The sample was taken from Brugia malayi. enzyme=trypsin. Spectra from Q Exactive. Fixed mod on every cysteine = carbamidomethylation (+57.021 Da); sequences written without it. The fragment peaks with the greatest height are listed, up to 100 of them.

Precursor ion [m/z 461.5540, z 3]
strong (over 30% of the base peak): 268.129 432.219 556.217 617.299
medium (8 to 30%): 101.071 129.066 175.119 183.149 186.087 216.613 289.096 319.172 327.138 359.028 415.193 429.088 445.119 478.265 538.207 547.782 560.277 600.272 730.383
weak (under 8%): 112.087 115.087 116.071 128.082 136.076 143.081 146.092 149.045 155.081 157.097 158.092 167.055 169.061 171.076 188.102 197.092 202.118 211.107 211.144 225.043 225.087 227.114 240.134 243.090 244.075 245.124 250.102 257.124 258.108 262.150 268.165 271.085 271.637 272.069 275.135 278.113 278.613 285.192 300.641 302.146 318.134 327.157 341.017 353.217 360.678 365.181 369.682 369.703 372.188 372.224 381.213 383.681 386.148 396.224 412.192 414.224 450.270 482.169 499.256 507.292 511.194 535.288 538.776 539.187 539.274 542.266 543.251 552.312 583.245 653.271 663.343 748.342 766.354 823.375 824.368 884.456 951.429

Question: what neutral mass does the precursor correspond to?
The m/z less the proton mass (1.00728), all multiplied by 3, is 1381.640 Da.

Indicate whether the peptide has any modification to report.
Yes, it has oxidation on P4 and oxidation on P10.

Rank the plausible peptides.
QCPP[Oxidation]GPIGQP[Oxidation]GSR, 0.90

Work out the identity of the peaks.
- 432.219: y4
- 556.217: b5
- 617.299: y6
- 268.129: int(PP[Oxidation]G)
- 216.613: y4 2+
- 538.207: b5-H2O
- 289.096: b2
- 415.193: y4-NH3
- 186.087: int(GQ)
- 730.383: y7
- 547.782: y11 2+
- 101.071: a1
- 478.265: int(PP[Oxidation]GPI)
- 600.272: y6-NH3
- 183.149: int(PI-CO)
- 319.172: y3
- 175.119: y1
- 560.277: y5
- 171.076: int(P[Oxidation]G)
- 271.637: y5-H2O 2+
- 766.354: b7
- 386.148: b3
- 272.069: b2-NH3
- 271.085: b2-H2O
- 158.092: y1-NH3
- 211.107: int(PP[Oxidation])
- 539.187: b5-NH3
- 823.375: b8
- 414.224: y8 2+
- 535.288: int(PP[Oxidation]GPIG)
- 653.271: b6
- 258.108: int(P[Oxidation]GS)
- 499.256: y10 2+
- 302.146: y3-NH3
- 143.081: int(P[Oxidation]G-CO)
- 112.087: Imm-R-NH3
- 543.251: y5-NH3
- 951.429: b9
- 155.081: int(GP)
- 262.150: y2
- 268.165: int(GPI)
- 381.213: int(P[Oxidation]GPI)
- 245.124: y2-NH3
- 748.342: b7-H2O
- 542.266: y5-H2O
- 482.169: b4-NH3
- 396.224: int(PIGQ)
- 884.456: y9
- 539.274: y11-NH3 2+
- 538.776: y11-H2O 2+
- 365.181: int(PP[Oxidation]GP)
- 211.144: int(PI)
- 300.641: y6-NH3 2+

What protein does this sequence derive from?
Bm9941 (Bm9941, A0A1I9G2C4), residues 129 to 141.

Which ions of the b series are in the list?
b2, b3, b5, b6, b7, b8 and b9.

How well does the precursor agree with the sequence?
The m/z calculates to 461.5542, so the error is -0.5 ppm.

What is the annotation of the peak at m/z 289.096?
m/z 289.096 corresponds to b2, i.e. the first 2 residues (QC), charge 1+.